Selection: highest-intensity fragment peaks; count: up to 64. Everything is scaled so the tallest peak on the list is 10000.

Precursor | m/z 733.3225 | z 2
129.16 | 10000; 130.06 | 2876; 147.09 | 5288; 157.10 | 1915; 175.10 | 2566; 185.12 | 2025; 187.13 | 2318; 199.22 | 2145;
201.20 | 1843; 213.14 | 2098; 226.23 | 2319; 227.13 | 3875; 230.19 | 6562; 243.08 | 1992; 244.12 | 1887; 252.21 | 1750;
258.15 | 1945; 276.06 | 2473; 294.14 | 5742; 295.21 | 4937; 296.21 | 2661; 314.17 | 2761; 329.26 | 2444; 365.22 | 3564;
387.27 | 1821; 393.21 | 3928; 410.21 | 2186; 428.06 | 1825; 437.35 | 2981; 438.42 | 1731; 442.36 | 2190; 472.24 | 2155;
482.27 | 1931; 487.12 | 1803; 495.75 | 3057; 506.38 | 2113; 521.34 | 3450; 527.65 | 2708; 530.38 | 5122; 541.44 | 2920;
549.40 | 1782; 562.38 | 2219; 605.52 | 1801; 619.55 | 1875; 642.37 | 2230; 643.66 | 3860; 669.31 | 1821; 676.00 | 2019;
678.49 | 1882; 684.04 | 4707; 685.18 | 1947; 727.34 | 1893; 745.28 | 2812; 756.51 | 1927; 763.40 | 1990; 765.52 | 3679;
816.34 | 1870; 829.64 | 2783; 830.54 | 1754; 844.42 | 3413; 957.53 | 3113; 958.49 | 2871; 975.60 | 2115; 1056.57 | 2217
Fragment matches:
m/z 147.09: y(1)
m/z 294.14: y(2)
m/z 393.21: y(3)
m/z 506.38: y(4)
m/z 957.53: y(8)
m/z 129.16: y(1)-H2O
m/z 276.06: y(2)-H2O
m/z 227.13: b(2)-H2O
m/z 314.17: b(3)-H3PO4
m/z 763.40: b(7)-H3PO4
m/z 684.04: precursor-H3PO4++
Match: EDS[+79.9663]PQSHVLVM[+15.9949]K
Match probability: 98%
Could also be: none
Modified residues: phosphorylation on S3 and oxidation on M11; Formula: C58H97N16O24PS; Calculated monoisotopic mass: 1464.6320 Da; Backbone bonds with an ion: 5 of 11; Taxon: Mus musculus; Observed mass: 1464.630 Da

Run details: The origin of the sample is Mus musculus. Measured on Orbitrap Fusion Lumos. Expect fragment mass errors of up to 0.5 m/z.